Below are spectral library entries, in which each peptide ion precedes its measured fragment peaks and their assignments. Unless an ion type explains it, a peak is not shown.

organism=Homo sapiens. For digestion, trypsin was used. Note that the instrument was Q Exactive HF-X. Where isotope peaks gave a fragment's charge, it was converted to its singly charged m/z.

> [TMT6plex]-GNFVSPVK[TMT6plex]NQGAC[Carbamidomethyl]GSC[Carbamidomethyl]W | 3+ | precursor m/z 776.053
-----
#1 101.071	5.6 [imm. Q]
#2 120.081	16.9 [imm. F]
#3 133.043	49.2 [imm. C(cam)]
#4 159.092	29.2 [imm. W]
#5 205.098	22.0 [y1]
#6 218.060	8.7 [int C[Carbamidomethyl]G]
#7 230.171	100.0 [cleaved tag]
#8 248.071	11.8 [int SC[Carbamidomethyl]]
#9 287.083	21.3 [int C[Carbamidomethyl]GS-18]
#10 287.192	7.3 [b1]
#11 305.092	13.5 [int C[Carbamidomethyl]GS]
#12 347.118	16.9 [y2-18]
#13 365.128	38.5 [y2]
#14 373.241	4.9 [a2]
#15 401.236	23.8 [b2]
#16 520.310	24.8 [a3]
#17 548.305	50.9 [b3]
#18 619.379	12.1 [a4]
#19 647.373	32.6 [b4]
#20 716.395	14.6 [b5-18]
#21 734.406	38.6 [b5]
#22 930.529	6.4 [b7]
#23 1259.792	13.0 [a8]
#24 1287.787	29.8 [b8]
#25 1373.838	4.6 [a9]
#26 1401.829	24.5 [b9]
#27 1501.893	16.8 [a10]
#28 1529.889	20.8 [b10]
#29 1586.911	33.4 [b11]
#30 1629.953	20.8 [a12]
#31 1657.948	20.5 [b12]
#32 1789.981	12.3 [a13]
#33 1817.978	7.4 [b13]
#34 1875.001	7.4 [b14]
#35 1934.035	8.7 [a15]
#36 1944.020	5.9 [b15-18]
#37 1962.034	4.9 [b15]
-----
Confidence: 0.99

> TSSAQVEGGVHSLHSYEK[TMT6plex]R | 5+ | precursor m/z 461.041
-----
#1 101.071	12.3 [imm. Q]
#2 102.055	24.9 [imm. E]
#3 110.072	83.3 [imm. H]
#4 136.076	5.4 [imm. Y]
#5 158.093	3.6 [y1-17]
#6 159.077	13.1 [int SA]
#7 161.093	19.2 [a2]
#8 171.077	7.0 [b2-18]
#9 175.120	22.8 [y1]
#10 183.113	14.1 [int SL-18]
#11 189.088	12.5 [b2]
#12 200.104	5.4 [int AQ]
#13 201.124	6.6 [int SL]
#14 225.099	11.8 [int HS]
#15 230.171	21.4 [cleaved tag]
#16 244.094	5.1 [int EGG]
#17 258.109	13.8 [b3-18]
#18 276.120	3.5 [b3]
#19 287.136	5.7 [int SAQ]
#20 329.147	14.9 [b4-18]
#21 338.183	6.1 [int HSL]
#22 347.157	6.1 [b4]
#23 351.179	3.8 [int GGVH]
#24 457.206	4.8 [b5-18]
#25 475.217	5.6 [b5]
#26 532.379	23.5 [y2]
#27 824.486	4.2 [y4]
#28 911.518	21.8 [y5]
#29 1031.550	4.7 [y6-17]
#30 1048.578	39.2 [y6]
#31 1161.662	27.7 [y7]
#32 1230.685	7.1 [y8-18]
#33 1248.694	100.0 [y8]
#34 1367.741	26.2 [y9-18]
#35 1385.753	79.3 [y9]
#36 1484.821	5.2 [y10]
#37 1541.847	6.5 [y11]
#38 1598.866	31.9 [y12]
#39 1709.897	30.2 [y13-18]
#40 1727.909	12.8 [y13]
#41 1938.012	5.2 [y15-17]
-----
Confidence: 0.99

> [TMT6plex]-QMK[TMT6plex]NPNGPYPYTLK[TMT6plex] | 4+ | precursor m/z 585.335
-----
#1 101.071	2.6 [imm. Q]
#2 136.076	11.0 [imm. Y]
#3 155.082	5.3 [int GP]
#4 212.104	4.1 [int NP]
#5 230.171	51.2 [cleaved tag]
#6 233.129	28.3 [int PY-28]
#7 261.124	8.2 [int PY]
#8 269.125	3.8 [int PNG]
#9 344.161	4.3 [int PYT-18]
#10 358.230	9.2 [b1]
#11 362.172	4.3 [int PYT]
#12 376.277	47.3 [y1]
#13 489.361	25.6 [y2]
#14 590.409	35.7 [y3]
#15 735.461	6.6 [y4-18]
#16 753.474	13.6 [y4]
#17 818.534	3.4 [a3]
#18 832.515	6.5 [y5-18]
#19 846.528	14.5 [b3]
#20 850.527	15.3 [y5]
#21 932.579	8.1 [a4]
#22 960.573	59.3 [b4]
#23 1057.626	3.0 [b5]
#24 1143.674	8.6 [a6]
#25 1154.646	4.1 [b6-17]
#26 1171.669	36.6 [b6]
#27 1200.696	8.8 [a7]
#28 1211.671	14.9 [b7-17]
#29 1228.691	100.0 [b7]
#30 1307.732	3.0 [b8-18]
#31 1325.745	8.3 [b8]
#32 1460.813	33.1 [a9]
#33 1471.785	3.9 [b9-17]
#34 1488.807	15.0 [b9]
-----
Confidence: 0.99

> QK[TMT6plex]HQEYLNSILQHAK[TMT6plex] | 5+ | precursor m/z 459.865
-----
#1 110.072	49.1 [imm. H]
#2 136.076	32.2 [imm. Y]
#3 230.171	87.2 [cleaved tag]
#4 367.712	13.6 [b4-17^2]
#5 376.277	43.5 [y1]
#6 447.314	71.5 [y2]
#7 584.374	100.0 [y3]
#8 623.385	24.1 [b3]
#9 695.404	14.2 [y4-17]
#10 825.517	22.5 [y5]
#11 863.459	22.9 [b5-17]
#12 880.487	43.5 [b5]
#13 1043.552	31.6 [b6]
-----
Confidence: 0.99

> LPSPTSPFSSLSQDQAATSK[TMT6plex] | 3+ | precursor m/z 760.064
-----
#1 101.071	15.7 [imm. Q]
#2 120.081	21.1 [imm. F]
#3 157.098	6.1 [int PS-28]
#4 173.129	5.5 [int SL-28]
#5 183.150	11.9 [a2]
#6 185.093	12.4 [int PS]
#7 201.124	7.3 [int SL]
#8 211.145	10.8 [b2]
#9 216.099	21.3 [int SQ]
#10 230.171	100.0 [cleaved tag]
#11 244.094	21.3 [int QD]
#12 245.129	5.8 [int PF]
#13 268.130	12.8 [int SPT-18]
#14 286.141	7.2 [int SPT]
#15 298.177	8.0 [b3]
#16 314.151	6.2 [int SPF-18]
#17 315.131	5.7 [int DQA]
#18 331.126	19.5 [int SQD]
#19 332.161	8.0 [int SPF]
#20 376.277	65.5 [y1]
#21 463.309	67.6 [y2]
#22 470.226	6.1 [int PSPTS]
#23 564.357	74.9 [y3]
#24 565.301	10.3 [b6-18]
#25 583.312	13.2 [b6]
#26 617.384	14.8 [y4-18]
#27 635.395	73.0 [y4]
#28 680.364	8.0 [b7]
#29 688.422	5.3 [y5-18]
#30 706.432	36.5 [y5]
#31 817.465	5.7 [y6-17]
#32 827.433	5.7 [b8]
#33 834.491	5.8 [y6]
#34 896.455	6.0 [b9-18]
#35 949.519	6.0 [y7]
#36 983.485	19.3 [b10-18]
#37 1001.495	8.4 [b10]
#38 1114.583	5.4 [b11]
-----
Confidence: 0.99

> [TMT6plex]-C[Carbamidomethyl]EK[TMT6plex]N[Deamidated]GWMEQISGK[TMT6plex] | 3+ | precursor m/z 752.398
-----
#1 101.071	6.6 [imm. Q]
#2 230.171	92.2 [cleaved tag]
#3 362.204	7.8 [a1]
#4 376.277	21.8 [y1]
#5 390.201	6.0 [b1]
#6 433.298	17.7 [y2]
#7 519.245	5.3 [b2]
#8 520.331	40.9 [y3]
#9 633.415	15.0 [y4]
#10 744.446	6.7 [y5-17]
#11 761.473	7.3 [y5]
#12 876.503	8.8 [b3]
#13 890.518	5.9 [y6]
#14 991.530	100.0 [b4]
#15 1048.552	7.3 [b5]
#16 1206.636	19.9 [a6]
#17 1234.631	13.7 [b6]
#18 1264.657	15.7 [y9]
#19 1337.677	6.1 [a7]
#20 1365.673	8.9 [b7]
#21 1466.720	6.3 [a8]
#22 1494.716	15.4 [b8]
#23 1622.774	18.4 [b9]
#24 2255.180	22.0 [parent]
-----
Confidence: 0.99